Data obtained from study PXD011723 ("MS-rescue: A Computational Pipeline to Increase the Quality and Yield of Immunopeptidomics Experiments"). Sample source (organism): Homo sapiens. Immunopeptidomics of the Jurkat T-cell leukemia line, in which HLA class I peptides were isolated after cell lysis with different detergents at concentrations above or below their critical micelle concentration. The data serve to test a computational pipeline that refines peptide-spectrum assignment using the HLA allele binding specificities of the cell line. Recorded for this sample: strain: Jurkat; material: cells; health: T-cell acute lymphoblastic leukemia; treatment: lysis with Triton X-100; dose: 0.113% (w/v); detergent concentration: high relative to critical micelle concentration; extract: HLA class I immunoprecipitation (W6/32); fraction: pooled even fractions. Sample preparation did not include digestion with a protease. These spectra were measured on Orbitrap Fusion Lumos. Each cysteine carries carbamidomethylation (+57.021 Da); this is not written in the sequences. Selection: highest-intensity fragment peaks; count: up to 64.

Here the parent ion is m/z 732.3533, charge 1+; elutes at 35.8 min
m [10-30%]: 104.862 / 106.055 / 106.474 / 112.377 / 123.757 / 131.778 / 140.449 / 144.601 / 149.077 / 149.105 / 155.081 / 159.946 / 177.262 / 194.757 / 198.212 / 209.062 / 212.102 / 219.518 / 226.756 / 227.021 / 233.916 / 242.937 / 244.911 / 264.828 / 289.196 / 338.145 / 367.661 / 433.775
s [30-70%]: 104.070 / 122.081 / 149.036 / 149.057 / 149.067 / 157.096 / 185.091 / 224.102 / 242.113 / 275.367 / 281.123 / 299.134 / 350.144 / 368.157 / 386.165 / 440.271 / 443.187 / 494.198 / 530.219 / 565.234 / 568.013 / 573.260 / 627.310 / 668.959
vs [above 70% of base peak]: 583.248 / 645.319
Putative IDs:
  SPGGSGSAL [almost certain]
PTMs: none
Theoretical neutral mass: 731.3450 Da
Precursor error: +1.4 ppm
Species: Homo sapiens
Fragment annotation:
645.319	y8
583.248	b8-H2O
299.134	b4
157.096	a2
386.165	b5
530.219	b7
443.187	b6
185.091	b2
242.113	b3
281.123	b4-H2O
627.310	y8-H2O
368.157	b5-H2O
212.102	internal-PGG